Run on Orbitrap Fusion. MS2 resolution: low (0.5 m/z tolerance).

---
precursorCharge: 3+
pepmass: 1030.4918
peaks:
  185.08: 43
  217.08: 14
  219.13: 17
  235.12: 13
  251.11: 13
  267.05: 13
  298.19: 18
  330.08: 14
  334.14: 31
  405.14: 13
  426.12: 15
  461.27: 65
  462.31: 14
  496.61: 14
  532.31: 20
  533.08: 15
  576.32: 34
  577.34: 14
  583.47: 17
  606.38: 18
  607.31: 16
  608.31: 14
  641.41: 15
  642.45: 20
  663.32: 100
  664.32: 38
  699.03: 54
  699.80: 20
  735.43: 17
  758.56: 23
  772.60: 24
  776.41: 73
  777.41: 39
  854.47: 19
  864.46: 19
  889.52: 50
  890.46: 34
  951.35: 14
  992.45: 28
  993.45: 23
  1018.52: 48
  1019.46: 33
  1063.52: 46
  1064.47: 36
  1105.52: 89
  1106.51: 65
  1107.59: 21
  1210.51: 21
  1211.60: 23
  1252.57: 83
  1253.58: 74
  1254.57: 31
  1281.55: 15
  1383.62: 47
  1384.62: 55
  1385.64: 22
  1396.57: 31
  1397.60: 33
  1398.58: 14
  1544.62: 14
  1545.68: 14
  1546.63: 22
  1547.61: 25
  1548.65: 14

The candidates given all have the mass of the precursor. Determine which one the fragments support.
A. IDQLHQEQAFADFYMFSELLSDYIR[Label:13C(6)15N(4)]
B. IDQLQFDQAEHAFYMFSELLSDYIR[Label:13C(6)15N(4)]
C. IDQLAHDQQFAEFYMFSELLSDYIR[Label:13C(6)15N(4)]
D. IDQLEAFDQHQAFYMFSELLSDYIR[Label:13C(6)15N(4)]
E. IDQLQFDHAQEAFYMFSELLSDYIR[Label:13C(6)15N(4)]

It's A: IDQLHQEQAFADFYMFSELLSDYIR[Label:13C(6)15N(4)].

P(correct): 99%
What each peak is: y1 (185.08), y2 (298.19), y3 (461.27), y3 13C (462.31), b8(2+) (496.61), b9(2+) (532.31), y4 (576.32), y4 13C (577.34), b11(2+) (641.41), y5 (663.32), y5 13C (664.32), b12(2+) (699.03), b6 (735.43), b13(2+) (772.60), y6 (776.41), y6 13C (777.41), b7 (864.46), y7 (889.52), y7 13C (890.46), b8 (992.45), y8 (1018.52), y8 13C (1019.46), b9 (1063.52), b9 13C (1064.47), y9 (1105.52), y9 13C (1106.51), b10 (1210.51), y10 (1252.57), y10 13C (1253.58), b11 (1281.55), y11 (1383.62), b23(2+) or b12 (1396.57), y12 (1546.63), y12 13C (1547.61)